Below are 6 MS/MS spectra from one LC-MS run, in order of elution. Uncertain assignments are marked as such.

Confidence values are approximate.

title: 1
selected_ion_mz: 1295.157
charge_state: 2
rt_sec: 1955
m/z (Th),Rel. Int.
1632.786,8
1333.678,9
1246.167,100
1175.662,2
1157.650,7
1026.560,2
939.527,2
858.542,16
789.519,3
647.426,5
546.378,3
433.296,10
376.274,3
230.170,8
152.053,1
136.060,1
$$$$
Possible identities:
1) [TMT6plex]-TTK[TMT6plex]S[Phospho]PSDSGYSYETIGK[TMT6plex] selected as M+1, 98%
Elemental formula: C102[13C]12H182N22[15N]3O40P | Theoretical neutral mass: 2587.3027 Da | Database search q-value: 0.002 | Observed mass: 2588.299 Da (M+1 peak)
Peak assignments: {"cleaved tag": 230.170, "y1": 376.274, "y2": 433.296, "y3": 546.378, "y4": 647.426, "b3": 789.519, "b4-H3PO4": 858.542, "y6": 939.527, "y7": 1026.560, "b7-H3PO4": 1157.650, "y10": 1333.678, "y13": 1632.786}

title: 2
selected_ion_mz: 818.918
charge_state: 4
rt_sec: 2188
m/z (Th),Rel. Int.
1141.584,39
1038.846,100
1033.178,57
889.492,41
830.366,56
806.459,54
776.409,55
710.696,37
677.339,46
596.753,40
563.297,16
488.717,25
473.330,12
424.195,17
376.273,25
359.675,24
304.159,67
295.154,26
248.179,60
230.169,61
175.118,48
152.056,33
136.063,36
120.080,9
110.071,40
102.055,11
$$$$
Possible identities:
1) [TMT6plex]-GFENVIHDK[TMT6plex]LPLQESEEEEREER selected as M+2, 95%
2) [TMT6plex]-GFENVIHDK[TMT6plex]LPLQ[Deamidated]ESEEEEREER selected as M+1, 5%
The extra dalton could be deamidation or an isotope peak.
Elemental formula: C135[13C]8H226N36[15N]2O49 | Theoretical neutral mass: 3269.6570 Da | Observed mass: 3271.643 Da (M+2 peak)
Peak assignments (best match): {"immonium E": 102.055, "immonium H": 110.071, "immonium F": 120.080, "y1": 175.118, "cleaved tag": 230.169, "y4 2+": 295.154, "y2": 304.159, "y5 2+": 359.675, "y6 2+": 424.195, "y7 2+": 488.717, "b3": 563.297, "y9 2+": 596.753, "b4": 677.339, "y15 3+": 710.696, "b5": 776.409, "b10 2+": 806.459, "y13 2+": 830.366, "b6": 889.492, "b8": 1141.584}

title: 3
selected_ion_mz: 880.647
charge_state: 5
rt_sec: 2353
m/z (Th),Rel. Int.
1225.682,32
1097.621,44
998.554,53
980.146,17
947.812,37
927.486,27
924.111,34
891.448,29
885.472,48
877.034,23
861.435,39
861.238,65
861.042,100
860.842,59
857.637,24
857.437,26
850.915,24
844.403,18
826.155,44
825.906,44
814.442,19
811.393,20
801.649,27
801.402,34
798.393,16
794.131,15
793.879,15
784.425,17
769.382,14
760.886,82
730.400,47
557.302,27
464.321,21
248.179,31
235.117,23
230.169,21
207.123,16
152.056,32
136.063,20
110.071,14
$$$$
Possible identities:
1) [TMT6plex]-SSTS[Phospho]PC[Carbamidomethyl]GTSK[TMT6plex]SPNREWEVLQPAPHQVITNLPEGVR selected as M+2, 45%
2) [TMT6plex]-S[Phospho]STSPC[Carbamidomethyl]GTSK[TMT6plex]SPNREWEVLQPAPHQVITNLPEGVR selected as M+2, 15%
3) [TMT6plex]-SS[Phospho]TSPC[Carbamidomethyl]GTSK[TMT6plex]SPNREWEVLQPAPHQVITNLPEGVR selected as M+2, 10%
4) [TMT6plex]-SSTSPC[Carbamidomethyl]GTSK[TMT6plex]S[Phospho]PNREWEVLQPAPHQVITNLPEGVR selected as M+2, 10%
5) something unlisted, 20%
These differ only in where the modification sits.
Observed mass: 4398.199 Da (M+2 peak)
Peak assignments (best match): {"immonium H": 110.071, "cleaved tag": 230.169, "y5": 557.302, "y13 2+": 730.400, "b11-H3PO4 2+": 760.886, "y7": 784.425, "y15 2+": 814.442, "y8": 885.472, "b20 3+": 924.111, "b22 3+": 980.146, "y9": 998.554, "y10": 1097.621, "y11": 1225.682}

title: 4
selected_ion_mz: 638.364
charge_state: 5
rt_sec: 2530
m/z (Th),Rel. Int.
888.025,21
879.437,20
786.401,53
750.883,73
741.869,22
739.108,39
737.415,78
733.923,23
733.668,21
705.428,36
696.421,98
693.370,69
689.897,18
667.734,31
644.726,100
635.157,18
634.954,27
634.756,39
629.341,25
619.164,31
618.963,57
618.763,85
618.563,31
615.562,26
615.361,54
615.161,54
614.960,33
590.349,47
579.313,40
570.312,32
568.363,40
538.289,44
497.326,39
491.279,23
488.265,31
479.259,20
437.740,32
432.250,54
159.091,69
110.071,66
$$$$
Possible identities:
1) [TMT6plex]-NFVFHTLS[Phospho]PVK[TMT6plex]AEAAK[TMT6plex]ESSK[TMT6plex] selected as M+1, 45%
2) [TMT6plex]-NFVFHT[Phospho]LSPVK[TMT6plex]AEAAK[TMT6plex]ESSK[TMT6plex] selected as M+1, 15%
3) something unlisted, 40%
These differ only in where the modification sits.
Observed mass: 3186.784 Da (M+1 peak)
Peak assignments (best match): {"immonium H": 110.071, "b5 2+": 437.740, "b6-H2O 2+": 479.259, "b6 2+": 488.265, "b2": 491.279, "b8-H3PO4 2+": 579.313, "b3": 590.349, "precursor-H3PO4 5+": 618.563, "precursor-H3PO4 5+ M+1": 618.763, "precursor-H3PO4 5+ M+2": 618.963, "precursor-H3PO4 5+ M+3": 619.164, "precursor-NH3 5+": 634.756, "precursor-NH3 5+ M+1": 634.954, "precursor-NH3 5+ M+2": 635.157, "y12 3+": 644.726, "y9 2+": 689.897, "b4": 737.415}

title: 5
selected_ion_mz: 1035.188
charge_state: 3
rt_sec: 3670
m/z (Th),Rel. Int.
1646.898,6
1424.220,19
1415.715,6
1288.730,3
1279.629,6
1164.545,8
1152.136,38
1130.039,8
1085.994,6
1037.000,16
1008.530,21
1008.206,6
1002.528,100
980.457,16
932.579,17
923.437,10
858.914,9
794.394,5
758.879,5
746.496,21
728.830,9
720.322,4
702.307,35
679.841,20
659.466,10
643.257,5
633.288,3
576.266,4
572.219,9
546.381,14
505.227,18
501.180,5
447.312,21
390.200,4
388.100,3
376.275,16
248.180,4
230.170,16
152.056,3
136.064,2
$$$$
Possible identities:
1) [TMT6plex]-C[Carbamidomethyl]DAGS[Phospho]PSK[TMT6plex]DSAAEENLWSLVAK[TMT6plex] selected as M+1, 90%
2) [TMT6plex]-C[Carbamidomethyl]DAGSPS[Phospho]K[TMT6plex]DSAAEENLWSLVAK[TMT6plex] selected as M+1, 5%
These differ only in where the modification sits.
Elemental formula: C122[13C]12H216N30[15N]3O46PS | Theoretical neutral mass: 3101.5349 Da | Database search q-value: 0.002 | Observed mass: 3102.542 Da (M+1 peak)
Peak assignments (best match): {"cleaved tag": 230.170, "y1": 376.275, "b1": 390.200, "y2": 447.312, "b2": 505.227, "y3": 546.381, "b3": 576.266, "b4": 633.288, "y4": 659.466, "b9-H3PO4 2+": 679.841, "b5-H3PO4": 702.307, "b9-NH3 2+": 720.322, "b9 2+": 728.830, "y5": 746.496, "b11-H3PO4 2+": 758.879, "b12-H3PO4 2+": 794.394, "b13-H3PO4 2+": 858.914, "b14-H3PO4 2+": 923.437, "y6": 932.579, "b15-H3PO4 2+": 980.457, "b16-H3PO4 2+": 1037.000, "b16 2+": 1085.994, "b17-H3PO4 2+": 1130.039, "y17 2+": 1152.136, "b20-H3PO4 2+": 1279.629, "y13": 1646.898}

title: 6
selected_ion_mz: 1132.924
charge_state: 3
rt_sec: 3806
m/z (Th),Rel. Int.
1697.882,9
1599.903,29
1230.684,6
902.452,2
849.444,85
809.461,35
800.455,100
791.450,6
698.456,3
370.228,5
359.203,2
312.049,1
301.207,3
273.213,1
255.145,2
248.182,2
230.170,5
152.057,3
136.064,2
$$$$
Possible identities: unidentified
Observed mass: 3395.750 Da

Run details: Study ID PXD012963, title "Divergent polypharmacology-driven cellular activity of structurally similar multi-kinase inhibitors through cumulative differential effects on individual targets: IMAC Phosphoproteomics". Species of origin: Homo sapiens. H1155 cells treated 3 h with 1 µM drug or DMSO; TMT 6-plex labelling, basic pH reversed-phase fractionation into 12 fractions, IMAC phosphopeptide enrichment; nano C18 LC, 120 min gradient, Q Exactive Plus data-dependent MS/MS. Sample details: strain: NCI-H1155; material: cells; health: lung cancer cell line; dose: 1 µM; time: 3 h; extract: IMAC phosphopeptide enrichment; tmt channels: DMSO vehicle, foretinib, cabozantinib (duplicates each). Protein cleavage by trypsin.